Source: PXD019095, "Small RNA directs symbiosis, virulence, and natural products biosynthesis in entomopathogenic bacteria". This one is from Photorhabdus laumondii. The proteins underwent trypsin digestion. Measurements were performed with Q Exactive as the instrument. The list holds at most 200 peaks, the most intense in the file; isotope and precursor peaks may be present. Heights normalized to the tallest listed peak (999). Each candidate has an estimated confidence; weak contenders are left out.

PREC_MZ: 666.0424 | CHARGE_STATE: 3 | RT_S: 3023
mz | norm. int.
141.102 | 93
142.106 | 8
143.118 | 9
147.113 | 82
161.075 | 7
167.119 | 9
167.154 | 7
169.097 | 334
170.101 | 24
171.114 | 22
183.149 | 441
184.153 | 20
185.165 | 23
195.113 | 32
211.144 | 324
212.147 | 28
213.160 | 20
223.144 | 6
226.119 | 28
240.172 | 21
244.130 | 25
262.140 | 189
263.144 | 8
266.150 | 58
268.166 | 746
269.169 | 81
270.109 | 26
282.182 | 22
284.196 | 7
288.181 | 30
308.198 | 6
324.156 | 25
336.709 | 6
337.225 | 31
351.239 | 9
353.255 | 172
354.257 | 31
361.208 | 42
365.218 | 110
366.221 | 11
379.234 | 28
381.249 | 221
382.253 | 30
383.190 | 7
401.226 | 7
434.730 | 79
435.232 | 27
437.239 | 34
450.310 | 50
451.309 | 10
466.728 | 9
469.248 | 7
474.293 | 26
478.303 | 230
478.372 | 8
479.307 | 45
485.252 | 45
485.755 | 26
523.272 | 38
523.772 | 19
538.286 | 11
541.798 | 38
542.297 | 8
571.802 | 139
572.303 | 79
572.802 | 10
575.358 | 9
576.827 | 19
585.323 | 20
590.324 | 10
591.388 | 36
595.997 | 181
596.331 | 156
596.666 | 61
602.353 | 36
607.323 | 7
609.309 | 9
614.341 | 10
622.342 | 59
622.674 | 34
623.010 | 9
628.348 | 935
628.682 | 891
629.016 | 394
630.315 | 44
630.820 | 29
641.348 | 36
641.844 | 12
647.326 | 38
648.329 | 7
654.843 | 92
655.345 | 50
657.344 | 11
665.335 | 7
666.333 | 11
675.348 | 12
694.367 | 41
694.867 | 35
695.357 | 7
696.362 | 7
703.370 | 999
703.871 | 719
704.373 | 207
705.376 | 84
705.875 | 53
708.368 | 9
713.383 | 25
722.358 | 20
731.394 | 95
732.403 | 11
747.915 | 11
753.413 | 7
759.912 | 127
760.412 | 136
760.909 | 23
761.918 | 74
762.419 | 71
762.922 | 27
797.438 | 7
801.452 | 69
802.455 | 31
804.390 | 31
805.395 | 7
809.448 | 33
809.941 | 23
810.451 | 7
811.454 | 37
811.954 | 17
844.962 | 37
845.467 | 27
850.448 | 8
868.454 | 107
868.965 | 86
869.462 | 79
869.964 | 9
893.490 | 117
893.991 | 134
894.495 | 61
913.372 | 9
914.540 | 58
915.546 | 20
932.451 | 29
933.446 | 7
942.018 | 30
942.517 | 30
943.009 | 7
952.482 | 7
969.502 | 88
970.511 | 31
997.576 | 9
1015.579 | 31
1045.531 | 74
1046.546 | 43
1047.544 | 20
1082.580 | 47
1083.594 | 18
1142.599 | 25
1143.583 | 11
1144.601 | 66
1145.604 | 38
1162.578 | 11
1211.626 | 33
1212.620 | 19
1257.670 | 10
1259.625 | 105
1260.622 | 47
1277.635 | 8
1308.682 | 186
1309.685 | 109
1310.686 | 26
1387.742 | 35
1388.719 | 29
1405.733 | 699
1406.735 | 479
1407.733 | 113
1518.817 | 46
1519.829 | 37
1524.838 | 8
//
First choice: IPPAVLPPELTHEQLVDK (very strong)
Mods: none | Chemical formula: C92H150N22O27 | Explained intensity: 84% | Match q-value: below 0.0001 | Taxon: Photorhabdus laumondii
Peak labels: y(12)++ 703.370, y(17)+++ 628.348, y(17)+++ 13C 628.682, int PAV 268.166, y(12)++ 13C 703.871, y(12)+ 1405.733, y(12)+ 13C 1406.735, a(2)+ 183.149, y(17)+++ 13C2 629.016, int PA 169.097, b(2)+ 211.144, b(5)+ 478.303, int PAVL 381.249, y(12)++ 13C2 704.373, y(2)+ 262.140, y(11)+ 1308.682, y(16)+++ 595.997, y(16)+++ 13C 596.331, y(16)++ 13C 893.991, y(13)++ 759.912, y(16)++ 893.490, y(12)+ 13C2 1407.733, int PPAV 365.218, y(11)+ 13C 1309.685, y(7)+ 868.454, y(6)+ 731.394, int PA-CO 141.102, y(11)++ 654.843, y(8)+ 969.502, y(1)+ 147.113, int PAV 13C 269.169, y(7)++ 434.730, y(7)+ 13C 869.462, b(14)++ 761.918, b(14)++ 13C 762.419, y(16)+++ 13C2 596.666, y(16)++ 13C2 894.495, int PPA 266.150, b(9)+ 914.540, a(5)+ 450.310, y(11)++ 13C 655.345, y(9)+ 1082.580, y(13)+ 1518.817, b(5)+ 13C 479.307, y(8)++ 485.252, y(3)+ 361.208, y(12)-H2O++ 694.367, y(9)++ 541.798, y(13)+ 13C 1519.829, y(15)++ 844.962, y(5)+ 602.353, b(6)+ 591.388, y(12)-H2O++ 13C 694.867, int LPPE 437.239, y(14)++ 809.448, y(10)+ 1211.626, int PP 195.113, y(8)+ 13C 970.511, int PAVL 13C 382.253, y(17)++ 942.018, y(17)++ 13C 942.517, y(12)-NH3+ 1388.719, b(4)+ 379.234, b(2)+ 13C 212.147, y(7)++ 13C 435.232, y(15)++ 13C 845.467, b(14)++ 13C2 762.922, y(8)++ 13C 485.755, y(11)+ 13C2 1310.686, y(4)+ 474.293, int PPE 324.156, y(2)-H2O+ 244.130, y(6)-H2O+ 713.383, int PA 13C 170.101, int VL-CO 185.165, y(14)++ 13C 809.941, int AV 171.114, b(9)+ 13C 915.546, int VL 213.160, a(2)+ 13C 184.153, y(5)-NH3+ 585.323, y(10)+ 13C 1212.620, y(9)+ 13C 1083.594, int PPELTH 675.348, y(6)+ 13C 732.403, int PPELT 538.286, int PPAV 13C 366.221, a(5)+ 13C 451.309, int PPAVLP 575.358, a(4)+ 351.239, int PP-CO 167.119, int AV-CO 143.118, int PA-CO 13C 142.106, y(7)-H2O+ 850.448, y(9)++ 13C 542.297, y(2)+ 13C 263.144, y(8)-NH3+ 952.482, y(14)++ 13C2 810.451, y(12)-H2O++ 13C2 695.357, int AVL 284.196, y(17)++ 13C2 943.009, b(3)+ 308.198
Probably co-isolated: GMPGDLLSHFTR, charge 2, m/z 665.83; its peaks: y(5)+ 647.326, y(6)+ 760.412, y(9)+ 1045.531, y(10)+ 1142.599